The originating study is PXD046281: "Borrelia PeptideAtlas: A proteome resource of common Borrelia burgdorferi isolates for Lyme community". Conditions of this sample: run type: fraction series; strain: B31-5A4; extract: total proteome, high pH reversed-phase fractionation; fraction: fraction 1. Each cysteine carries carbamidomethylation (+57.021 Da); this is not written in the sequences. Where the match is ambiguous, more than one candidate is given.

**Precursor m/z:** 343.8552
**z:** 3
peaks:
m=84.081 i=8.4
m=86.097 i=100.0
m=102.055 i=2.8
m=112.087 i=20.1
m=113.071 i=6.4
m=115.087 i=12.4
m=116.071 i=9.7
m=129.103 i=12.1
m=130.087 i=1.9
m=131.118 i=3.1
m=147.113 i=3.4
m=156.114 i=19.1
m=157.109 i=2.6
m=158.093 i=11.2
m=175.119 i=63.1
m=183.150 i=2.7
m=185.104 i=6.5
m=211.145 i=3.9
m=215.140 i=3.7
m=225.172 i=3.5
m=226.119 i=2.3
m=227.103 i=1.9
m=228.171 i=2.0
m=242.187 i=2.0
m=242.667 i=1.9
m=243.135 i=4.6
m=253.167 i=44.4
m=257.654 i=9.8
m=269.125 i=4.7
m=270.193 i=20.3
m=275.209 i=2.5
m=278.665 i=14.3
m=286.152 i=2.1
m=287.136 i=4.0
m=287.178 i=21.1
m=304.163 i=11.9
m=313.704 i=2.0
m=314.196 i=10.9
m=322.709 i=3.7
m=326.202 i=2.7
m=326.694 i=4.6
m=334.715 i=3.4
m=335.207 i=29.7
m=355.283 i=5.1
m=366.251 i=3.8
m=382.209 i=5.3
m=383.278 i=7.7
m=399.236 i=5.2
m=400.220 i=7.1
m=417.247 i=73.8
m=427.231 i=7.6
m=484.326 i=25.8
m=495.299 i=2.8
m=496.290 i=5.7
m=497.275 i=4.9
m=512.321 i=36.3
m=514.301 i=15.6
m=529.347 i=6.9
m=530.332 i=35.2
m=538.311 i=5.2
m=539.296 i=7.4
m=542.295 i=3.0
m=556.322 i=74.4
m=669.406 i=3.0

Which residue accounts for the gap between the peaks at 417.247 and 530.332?
The spacing of 113.085 matches leucine or isoleucine (L/I), whose residue mass is 113.084.

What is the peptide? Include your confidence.
[+42.0106]-LSQELELR, probability 85%

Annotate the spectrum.
175.12 (y1) | 417.25 (y3) | 530.33 (y4) | 243.14 (b2) | 157.11 (y1-H2O) | 158.09 (y1-NH3) | 270.19 (y2-H2O) | 399.24 (y3-H2O) | 400.22 (y3-NH3) | 512.32 (y4-H2O) | 215.14 (a2) | 86.10 (Imm-L/I) | 102.06 (Imm-E) | 112.09 (Imm-R-NH3)

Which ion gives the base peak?
mz=86.097; ion=Imm-L/I; description=the immonium ion of leucine or isoleucine

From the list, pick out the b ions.
b2.

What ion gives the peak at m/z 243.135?
The ion at m/z 243.135 is b2, corresponding to the first 2 residues (LS), charge 1+.